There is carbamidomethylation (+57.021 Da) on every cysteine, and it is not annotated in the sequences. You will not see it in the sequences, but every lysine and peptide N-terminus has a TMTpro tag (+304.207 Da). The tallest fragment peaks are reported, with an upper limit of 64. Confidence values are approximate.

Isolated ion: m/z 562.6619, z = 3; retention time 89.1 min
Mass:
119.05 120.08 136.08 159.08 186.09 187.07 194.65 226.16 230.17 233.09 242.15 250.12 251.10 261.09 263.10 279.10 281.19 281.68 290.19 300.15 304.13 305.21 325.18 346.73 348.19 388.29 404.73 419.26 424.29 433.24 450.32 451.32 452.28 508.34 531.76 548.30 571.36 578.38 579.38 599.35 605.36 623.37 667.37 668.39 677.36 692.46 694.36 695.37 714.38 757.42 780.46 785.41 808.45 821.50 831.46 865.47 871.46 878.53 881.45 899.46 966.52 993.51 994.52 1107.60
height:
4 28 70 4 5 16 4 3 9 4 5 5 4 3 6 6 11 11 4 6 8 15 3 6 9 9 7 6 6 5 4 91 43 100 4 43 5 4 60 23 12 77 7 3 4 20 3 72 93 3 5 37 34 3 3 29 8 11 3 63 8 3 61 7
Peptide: NEFLGELQK (99%)
Modifications: only the fixed ones; Monoisotopic mass: 1684.9645 Da; Precursor mass error: -0.4 ppm; Bonds covered: 8 of 8
Explained peaks: 120.08 (imm(F)), 159.08 (internal GE-CO), 187.07 (internal GE), 226.16 (y1^2), 242.15 (internal LQ), 281.68 (y2-NH3^2), 290.19 (y2^2), 300.15 (internal LGE), 305.21 (tag ion), 346.73 (y3^2), 419.26 (b1), 451.32 (y1), 548.30 (b2), 579.38 (y2), 667.37 (a3), 677.36 (b3-H2O), 692.46 (y3), 695.37 (b3), 780.46 (a4), 808.45 (b4), 821.50 (y4), 865.47 (b5), 878.53 (y5), 966.52 (a6), 994.52 (b6), 1107.60 (b7)

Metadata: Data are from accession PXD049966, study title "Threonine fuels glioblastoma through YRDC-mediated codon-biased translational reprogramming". Origin (species): Homo sapiens. Cell pellets lysed in NP-40 buffer with protease and phosphatase inhibitors; 50 µg protein trypsin-digested, TMTpro labelled, fractionated, and analysed on an Orbitrap Fusion Lumos with MS2 acquisition. Protease used: trypsin. Fragmentation by HCD; spectra measured on Orbitrap Fusion Lumos.